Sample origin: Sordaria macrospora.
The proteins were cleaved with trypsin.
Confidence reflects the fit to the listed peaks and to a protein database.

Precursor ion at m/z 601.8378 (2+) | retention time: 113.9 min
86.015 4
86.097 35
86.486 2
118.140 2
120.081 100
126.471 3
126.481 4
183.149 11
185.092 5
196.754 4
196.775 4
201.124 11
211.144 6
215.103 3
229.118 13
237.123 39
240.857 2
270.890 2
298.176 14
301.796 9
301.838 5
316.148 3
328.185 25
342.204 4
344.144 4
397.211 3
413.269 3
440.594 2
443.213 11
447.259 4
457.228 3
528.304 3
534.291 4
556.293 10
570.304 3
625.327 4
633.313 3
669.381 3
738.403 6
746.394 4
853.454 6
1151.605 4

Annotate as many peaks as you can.
237.12 (y2 +FA) | 447.26 (y4 +PI) | 534.29 (y5 +S) | 229.12 (b2 +LD) | 328.19 (b3 +V) | 556.29 (b5 +LD) | 669.38 (b6 +I) | 738.40 (b7-18) | 201.12 (a2) | 528.30 (a5) | 183.15 (PI-28 internal) | 185.09 (SP internal) | 211.14 (PI internal) | 215.10 (DV internal) | 298.18 (ISP internal) | 316.15 (DIS internal) | 342.20 (LDI internal) | 443.21 (DVLD internal) | 86.10 (immonium L/I) | 120.08 (immonium F)

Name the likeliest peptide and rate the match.
LDVLDISPIFA (confidence 99%)

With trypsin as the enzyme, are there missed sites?
The peptide contains none.

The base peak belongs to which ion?
m/z 120.081, ion immonium F, the immonium ion of phenylalanine.

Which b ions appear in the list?
b2, b3, b5 and b6.